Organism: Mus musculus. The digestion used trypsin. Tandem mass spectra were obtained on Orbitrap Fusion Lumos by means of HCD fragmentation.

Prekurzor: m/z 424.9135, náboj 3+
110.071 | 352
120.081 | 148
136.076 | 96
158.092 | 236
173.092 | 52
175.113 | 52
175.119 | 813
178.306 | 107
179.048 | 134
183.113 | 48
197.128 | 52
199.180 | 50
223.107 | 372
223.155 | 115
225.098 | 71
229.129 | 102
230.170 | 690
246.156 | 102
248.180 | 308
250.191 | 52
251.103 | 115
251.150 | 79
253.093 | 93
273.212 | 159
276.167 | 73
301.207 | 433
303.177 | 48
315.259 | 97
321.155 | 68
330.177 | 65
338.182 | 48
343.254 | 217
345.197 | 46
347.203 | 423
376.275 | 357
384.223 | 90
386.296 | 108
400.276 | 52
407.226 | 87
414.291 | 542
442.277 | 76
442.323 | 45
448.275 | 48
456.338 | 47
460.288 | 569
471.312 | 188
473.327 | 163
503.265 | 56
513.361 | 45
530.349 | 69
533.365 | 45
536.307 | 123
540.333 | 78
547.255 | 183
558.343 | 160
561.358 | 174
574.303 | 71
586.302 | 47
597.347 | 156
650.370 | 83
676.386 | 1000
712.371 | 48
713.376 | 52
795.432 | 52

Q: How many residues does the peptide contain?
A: Length: 9 residues.

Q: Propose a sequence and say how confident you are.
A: [TMT6plex]-ALFDHLTAR
Chance of being right: 99%

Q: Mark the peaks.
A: H immonium (110.071); F immonium (120.081); y1-NH3 (158.092); TA internal (173.092); y1 (175.119); HL-CO internal (223.155); DH-CO internal (225.098); y2-NH3 (229.129); intact tag (230.170); y2 (246.156); HL internal (251.150); DH internal (253.093); a1 (273.212); b1 (301.207); y3-NH3 (330.177); y3 (347.203); a2 (386.296); b5^2+ (407.226); b2 (414.291); y4-H2O (442.277); y4 (460.288); a3 (533.365); b3 (561.358); y5 (597.347); b4 (676.386); y6 (712.371); b5-H2O (795.432)

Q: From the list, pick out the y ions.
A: y1, y2, y3, y4, y5 and y6.

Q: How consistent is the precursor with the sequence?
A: The mass error is -0.2 ppm, as the calculated m/z is 424.9136.